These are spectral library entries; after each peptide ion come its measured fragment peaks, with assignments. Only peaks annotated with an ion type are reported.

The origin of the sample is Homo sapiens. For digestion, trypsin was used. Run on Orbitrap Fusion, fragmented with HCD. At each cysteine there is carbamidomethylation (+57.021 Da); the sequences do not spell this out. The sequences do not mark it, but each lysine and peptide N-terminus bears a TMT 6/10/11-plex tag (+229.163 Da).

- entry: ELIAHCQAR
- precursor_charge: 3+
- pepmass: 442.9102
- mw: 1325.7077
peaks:
- 110.071: 952 immonium H
- 112.087: 74 immonium R-NH3
- 133.043: 127 immonium C(cam)
- 158.092: 97 y1-NH3
- 175.119: 538 y1
- 181.108: 36 AH-CO internal
- 209.104: 73 AH internal
- 230.170: 346 tag ion
- 246.155: 47 y2
- 289.096: 74 CQ internal
- 298.097: 27 HC internal
- 331.218: 36 a1
- 336.156: 309 y5 2+
- 357.188: 33 y3-NH3
- 359.213: 332 b1
- 360.134: 39 CQA internal
- 371.675: 53 y6 2+
- 374.215: 163 y3
- 397.242: 47 b5 2+
- 472.297: 845 b2
- 477.258: 31 b6 2+
- 517.219: 92 y4-NH3
- 534.246: 1000 y4
- 557.387: 94 a3
- 585.382: 665 b3
- 628.423: 37 a4
- 654.278: 37 y5-NH3
- 656.419: 723 b4
- 671.305: 405 y5
- 742.343: 297 y6
- 793.476: 41 b5
- 855.427: 40 y7
Assignment confidence: 99%

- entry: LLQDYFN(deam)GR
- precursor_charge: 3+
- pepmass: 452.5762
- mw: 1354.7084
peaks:
- 101.071: 80 immonium Q
- 112.087: 19 immonium R-NH3
- 120.081: 393 immonium F
- 136.076: 874 immonium Y
- 158.092: 61 y1-NH3
- 175.119: 110 y1
- 215.114: 55 y2-NH3
- 230.170: 127 tag ion
- 232.140: 745 y2
- 244.093: 28 QD internal
- 247.621: 14 y4 2+
- 263.102: 15 FN(deam) internal
- 315.259: 113 a1
- 329.157: 29 y5 2+
- 330.140: 107 y3-NH3
- 343.254: 537 b1
- 347.167: 572 y3
- 428.343: 46 a2
- 456.338: 587 b2
- 476.225: 16 y4-H2O
- 477.208: 55 y4-NH3
- 494.236: 660 y4
- 556.401: 34 a3
- 584.397: 192 b3
- 657.300: 114 y5
- 682.397: 152 b4-NH3
- 699.424: 1000 b4
- 754.315: 10 y6-H2O
- 772.326: 108 y6
- 834.491: 40 a5
- 845.461: 24 b5-NH3
- 862.487: 53 b5
Assignment confidence: 99%

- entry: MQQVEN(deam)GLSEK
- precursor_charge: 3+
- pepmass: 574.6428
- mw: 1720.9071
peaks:
- 101.071: 55 immonium Q
- 102.055: 65 immonium E
- 104.053: 40 immonium M
- 189.087: 40 SE-CO internal
- 201.123: 47 LS internal
- 217.082: 44 SE internal
- 227.066: 37 EN(deam)-H2O internal
- 230.170: 301 tag ion
- 244.157: 30 y2-H2O 2+
- 245.076: 49 EN(deam) internal
- 258.144: 35 GLS internal
- 284.087: 55 EN(deam)G-H2O internal
- 302.098: 39 EN(deam)G internal
- 344.704: 31 y4-NH3 2+
- 361.210: 82 b1
- 376.275: 607 y1
- 487.307: 72 y2-H2O
- 489.269: 193 b2
- 505.319: 430 y2
- 589.334: 60 a3
- 592.351: 1000 y3
- 617.327: 595 b3
- 688.403: 43 y4-NH3
- 699.372: 44 b4-NH3
- 705.433: 69 y4
- 716.396: 330 b4
- 762.453: 123 y5
- 845.439: 128 b5
- 877.484: 172 y6
- 960.465: 168 b6
- 988.511: 49 y7-H2O
- 1006.526: 116 y7
- 1017.488: 549 b7
- 1130.571: 38 b8
Assignment confidence: 99%

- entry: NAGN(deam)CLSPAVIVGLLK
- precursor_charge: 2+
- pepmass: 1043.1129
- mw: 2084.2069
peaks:
- 169.097: 23 PA internal
- 230.170: 330 tag ion
- 256.128: 16 SPA internal
- 268.166: 51 PAV internal
- 316.218: 32 a1
- 344.213: 187 b1
- 355.197: 20 SPAV internal
- 376.275: 322 y1
- 381.249: 27 PAVI internal
- 387.255: 55 a2
- 415.250: 154 b2
- 472.271: 131 b3
- 480.317: 14 PAVIV internal
- 489.360: 168 y2
- 570.274: 39 b4-NH3
- 587.299: 1000 b4
- 602.444: 73 y3
- 659.466: 364 y4
- 719.335: 30 a5
- 747.329: 190 b5
- 758.534: 262 y5
- 832.417: 53 a6
- 860.414: 191 b6
- 871.618: 241 y6
- 919.451: 61 a7
- 929.435: 78 b7-H2O
- 947.445: 379 b7
- 970.689: 66 y7
- 1034.110: 88 parent-H2O 2+
- 1034.605: 157 parent-NH3 2+
- 1115.537: 157 b9
- 1138.776: 387 y9
- 1186.612: 50 a10
- 1197.586: 22 b10-NH3
- 1214.602: 200 b10
- 1225.807: 169 y10
- 1327.687: 135 b11
- 1338.889: 69 y11
- 1426.756: 111 b12
- 1480.911: 20 y12-H2O
- 1483.770: 58 b13
- 1498.922: 369 y12
- 1596.853: 58 b14
- 1613.962: 39 y13
- 1614.953: 42 y13 isotope
- 1670.974: 65 y14
- 1709.949: 64 b15
- 1742.008: 45 y15
Assignment confidence: 99%

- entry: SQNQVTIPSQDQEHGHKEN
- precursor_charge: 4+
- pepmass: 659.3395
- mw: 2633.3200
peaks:
- 101.071: 32 immonium Q
- 110.071: 21 immonium H
- 230.170: 59 tag ion
- 243.109: 21 QN internal
- 317.202: 56 b1
- 428.177: 42 PSQD internal
- 445.261: 153 b2
- 475.756: 27 y6 2+
- 542.279: 21 b3-NH3
- 545.596: 81 y12 3+
- 545.930: 109 y12 3+ isotope
- 559.304: 196 b3
- 595.301: 21 y8-H2O 2+
- 595.794: 33 y8-NH3 2+
- 604.305: 49 y8 2+
- 619.362: 81 y3
- 661.818: 55 y9 2+
- 670.337: 20 b4-NH3
- 685.280: 34 PSQDQE internal
- 687.363: 430 b4
- 716.843: 19 y10-H2O 2+
- 717.335: 51 y10-NH3 2+
- 725.849: 30 y10 2+
- 756.420: 64 y4
- 758.437: 27 a5
- 760.360: 21 y11-H2O 2+
- 769.363: 153 y11 2+
- 786.432: 133 b5
- 796.413: 21 y5-NH3
- 808.884: 91 y12-H2O 2+
- 809.381: 260 y12-NH3 2+
- 813.443: 142 y5
- 817.891: 1000 y12 2+
- 869.469: 287 b6-H2O
- 874.431: 71 y13 2+
- 887.479: 217 b6
- 916.447: 31 y14-NH3 2+
- 924.958: 86 y14 2+
- 933.478: 19 y6-NH3
- 950.502: 100 y6
- 972.568: 23 a7
- 974.489: 23 y15 2+
- 982.554: 34 b7-H2O
- 983.541: 23 b7-NH3
- 1000.562: 69 b7
- 1079.545: 30 y7
- 1207.601: 21 y8
Assignment confidence: 99%

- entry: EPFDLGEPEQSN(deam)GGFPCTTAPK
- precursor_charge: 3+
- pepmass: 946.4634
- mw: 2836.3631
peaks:
- 120.080: 104 immonium F
- 133.043: 34 immonium C(cam)
- 199.108: 29 EP-CO internal
- 227.102: 105 EP internal
- 230.077: 33 N(deam)GG internal
- 230.096: 52 PC-CO internal
- 230.170: 294 tag ion
- 258.090: 142 PC internal
- 331.217: 44 a1
- 341.127: 42 PCT-H2O internal
- 355.160: 164 PEQ internal
- 359.138: 44 PCT internal
- 359.212: 173 b1
- 376.275: 204 y1
- 473.328: 988 y2
- 502.276: 167 y7 2+
- 531.224: 29 PCTTA internal
- 544.366: 209 y3
- 557.219: 53 PEQSN(deam) internal
- 603.335: 79 b3
- 614.243: 33 PEQSN(deam)G internal
- 645.414: 186 y4
- 659.303: 36 PFDLGE internal
- 718.360: 345 b4
- 746.461: 236 y5
- 831.447: 214 b5
- 888.468: 154 b6
- 906.489: 102 y6
- 986.530: 32 y7-NH3
- 989.509: 170 a7
- 999.493: 35 b7-H2O
- 1003.544: 821 y7
- 1017.509: 1000 b7
- 1150.618: 45 y8
- 1207.633: 34 y9
- 1215.613: 67 a9
- 1243.600: 169 b9
- 1264.649: 37 y10
- 1343.666: 44 a10
- 1371.668: 96 b10
- 1379.684: 27 y11
- 1466.719: 37 y12
- 1573.718: 54 b12
- 1630.747: 31 b13
- 1669.763: 29 b14-H2O
- 1687.755: 74 b14
- 1806.839: 49 a15
- 1834.827: 82 b15
Assignment confidence: 99%